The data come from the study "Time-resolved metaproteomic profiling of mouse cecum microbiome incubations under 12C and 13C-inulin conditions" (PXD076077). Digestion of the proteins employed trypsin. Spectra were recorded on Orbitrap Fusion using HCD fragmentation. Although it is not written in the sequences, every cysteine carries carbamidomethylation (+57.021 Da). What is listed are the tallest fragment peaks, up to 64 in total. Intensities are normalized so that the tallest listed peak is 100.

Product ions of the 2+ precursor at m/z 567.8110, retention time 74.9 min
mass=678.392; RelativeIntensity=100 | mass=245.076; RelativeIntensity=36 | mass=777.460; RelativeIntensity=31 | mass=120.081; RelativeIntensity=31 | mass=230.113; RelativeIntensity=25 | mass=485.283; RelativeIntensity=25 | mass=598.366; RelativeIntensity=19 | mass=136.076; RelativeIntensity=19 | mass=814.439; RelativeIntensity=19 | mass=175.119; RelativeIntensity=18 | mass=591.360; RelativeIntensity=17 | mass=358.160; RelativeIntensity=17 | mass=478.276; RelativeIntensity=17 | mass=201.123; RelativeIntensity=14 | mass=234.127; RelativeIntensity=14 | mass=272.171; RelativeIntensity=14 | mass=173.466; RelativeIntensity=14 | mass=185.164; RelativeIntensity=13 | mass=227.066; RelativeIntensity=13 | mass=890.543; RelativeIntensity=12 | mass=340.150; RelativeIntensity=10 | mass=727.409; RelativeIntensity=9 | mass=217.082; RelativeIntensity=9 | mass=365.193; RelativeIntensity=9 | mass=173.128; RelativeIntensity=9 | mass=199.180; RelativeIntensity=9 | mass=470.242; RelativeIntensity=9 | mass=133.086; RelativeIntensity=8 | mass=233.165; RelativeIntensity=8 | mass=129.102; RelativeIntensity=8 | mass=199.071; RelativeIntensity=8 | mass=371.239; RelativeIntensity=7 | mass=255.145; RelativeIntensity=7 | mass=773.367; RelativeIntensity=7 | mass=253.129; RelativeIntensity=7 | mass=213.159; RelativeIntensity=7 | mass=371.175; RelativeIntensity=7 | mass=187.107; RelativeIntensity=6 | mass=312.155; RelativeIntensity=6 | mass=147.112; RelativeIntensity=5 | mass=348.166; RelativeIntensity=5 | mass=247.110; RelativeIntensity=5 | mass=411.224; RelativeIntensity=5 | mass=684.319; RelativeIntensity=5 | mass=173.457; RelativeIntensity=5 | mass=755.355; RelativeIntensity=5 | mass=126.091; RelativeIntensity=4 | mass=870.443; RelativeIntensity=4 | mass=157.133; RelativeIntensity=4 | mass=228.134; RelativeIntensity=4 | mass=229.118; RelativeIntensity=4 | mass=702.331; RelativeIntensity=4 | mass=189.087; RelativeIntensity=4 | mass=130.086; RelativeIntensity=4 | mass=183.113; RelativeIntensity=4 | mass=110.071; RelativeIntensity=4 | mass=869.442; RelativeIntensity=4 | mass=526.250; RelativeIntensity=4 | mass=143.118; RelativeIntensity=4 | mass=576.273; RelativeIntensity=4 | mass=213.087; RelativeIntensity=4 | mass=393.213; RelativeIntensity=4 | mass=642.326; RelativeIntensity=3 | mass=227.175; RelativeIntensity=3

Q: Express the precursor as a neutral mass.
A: The calculation (m/z − 1.00728) × 2 returns 1133.607 Da.

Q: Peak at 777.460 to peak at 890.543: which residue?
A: The spacing comes out at 113.083. That corresponds to leucine or isoleucine (L/I), residue mass 113.084.

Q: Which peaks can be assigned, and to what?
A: 678.392 is y5, 245.076 is b2, 777.460 is y6, 175.119 is y1, 591.360 is y4, 358.160 is b3, 478.276 is y3, 201.123 is internal SL, 185.164 is internal LV-CO, 227.066 is b2-H2O, 890.543 is y7, 340.150 is b3-H2O, 217.082 is a2, 365.193 is y2, 173.128 is internal SL-CO, 199.180 is internal LL-CO, 213.159 is internal LV, 187.107 is internal VS, 348.166 is y2-NH3, 229.118 is internal DL, 183.113 is internal SL-H2O, 526.250 is b5-H2O, 227.175 is internal LL

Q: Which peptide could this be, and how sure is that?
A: EDLVSLLW[+3.9949]R 0.90

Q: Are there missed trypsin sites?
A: The peptide contains none.

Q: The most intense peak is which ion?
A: You are looking at y5 at m/z 678.392, which corresponds to the last 5 residues (SLLWR), charge 1+.

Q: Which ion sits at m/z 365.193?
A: m/z 365.193 is labelled y2, which refers to the last 2 residues (WR), charge 1+.

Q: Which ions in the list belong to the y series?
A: y1, y2, y3, y4, y5, y6 and y7.